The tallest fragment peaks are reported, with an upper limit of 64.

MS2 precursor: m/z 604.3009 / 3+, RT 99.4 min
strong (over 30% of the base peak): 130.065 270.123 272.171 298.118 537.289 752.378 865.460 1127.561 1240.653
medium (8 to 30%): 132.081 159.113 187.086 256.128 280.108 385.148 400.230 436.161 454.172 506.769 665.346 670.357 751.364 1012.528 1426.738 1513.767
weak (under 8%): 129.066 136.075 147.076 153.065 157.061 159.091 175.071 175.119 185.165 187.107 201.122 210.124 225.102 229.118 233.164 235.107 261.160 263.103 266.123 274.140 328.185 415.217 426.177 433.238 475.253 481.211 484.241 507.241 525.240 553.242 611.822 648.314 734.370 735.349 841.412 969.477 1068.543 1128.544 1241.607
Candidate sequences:
1) [Gln->pyro-Glu]-QWSSVLDFISQHQPR - 99%
Mods: cyclisation to pyroglutamate on the N-terminus; Calculated mass: 1809.8798 Da; Precursor mass error: +0.6 ppm; Intensity explained: 72%; Bonds covered: 12 of 14; Source protein: Uncharacterized protein (SMACR_07629, A0A8S8ZY39); Protein positions: 246-260; Residues the ladder does not order: Q1-W2, V5-L6
Annotated peaks: internal-SS-CO 147.076 | internal-SS-H2O 157.061 | Imm-W 159.091 | internal-SV-CO 159.113 | internal-SS 175.071 | y1 175.119 | internal-SV 187.107 | internal-IS 201.122 | internal-LD 229.118 | internal-FI-CO 233.164 | internal-DF-CO 235.107 | internal-SSV-H2O 256.128 | internal-FI 261.160 | internal-DF 263.103 | internal-QH 266.123 | a2 270.123 | y2 272.171 | internal-SSV 274.140 | b2-H2O 280.108 | b2 298.118 | internal-VLD 328.185 | b3 385.148 | y3 400.230 | internal-SVLD 415.217 | y7(2+) 433.238 | b4-H2O 454.172 | internal-VLDF 475.253 | internal-SQHQ 481.211 | y8(2+) 506.769 | y4 537.289 | b5-H2O 553.242 | y10-H2O(2+) 611.822 | y5-NH3 648.314 | y5 665.346 | y11(2+) 670.357 | y6-H2O 734.370 | y6-NH3 735.349 | y6 752.378 | y7 865.460 | y8 1012.528 | y9 1127.561 | b10-H2O 1128.544 | y12 1426.738 | y13 1513.767

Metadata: This one is from Sordaria macrospora. Proteins were proteolysed with trypsin.